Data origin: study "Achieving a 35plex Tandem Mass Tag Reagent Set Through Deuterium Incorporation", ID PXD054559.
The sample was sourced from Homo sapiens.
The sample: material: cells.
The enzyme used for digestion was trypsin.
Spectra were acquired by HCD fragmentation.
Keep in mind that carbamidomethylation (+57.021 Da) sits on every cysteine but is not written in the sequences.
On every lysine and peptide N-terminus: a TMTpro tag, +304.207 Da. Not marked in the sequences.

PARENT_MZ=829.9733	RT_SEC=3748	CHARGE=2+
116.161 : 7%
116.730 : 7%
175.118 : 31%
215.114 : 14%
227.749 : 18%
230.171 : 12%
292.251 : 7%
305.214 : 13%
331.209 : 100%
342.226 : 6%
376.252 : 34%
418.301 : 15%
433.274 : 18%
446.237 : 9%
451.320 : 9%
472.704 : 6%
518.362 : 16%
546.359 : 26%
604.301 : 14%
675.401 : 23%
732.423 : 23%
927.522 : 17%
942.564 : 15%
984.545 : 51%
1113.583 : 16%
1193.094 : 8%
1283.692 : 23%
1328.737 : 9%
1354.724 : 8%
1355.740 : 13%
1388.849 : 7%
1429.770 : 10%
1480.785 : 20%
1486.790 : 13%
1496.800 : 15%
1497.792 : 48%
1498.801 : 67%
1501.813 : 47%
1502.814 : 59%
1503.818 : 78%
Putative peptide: AGIEGPLLASDVGR, 0.99
Calculated mass: 1657.9324 Da
Cleavages seen: 10 of 13
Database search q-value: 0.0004
Source protein: Protein SON (SON, P18583)
Position in protein: 1750-1763
Organism: Homo sapiens
Neutral mass: 1657.932 Da
Order not shown by the fragments: P6-L7, A9-S10, V12-G13
Ions assigned: 175.118: y1, 215.114: y2-17, 305.214: cleaved tag, 331.209: y3, 376.252: b1, 433.274: b2, 446.237: y4, 518.362: a3, 546.359: b3, 604.301: y6, 675.401: b4, 732.423: b5, 927.522: y9, 942.564: b7, 984.545: y10, 1113.583: y11, 1283.692: y13, 1328.737: b11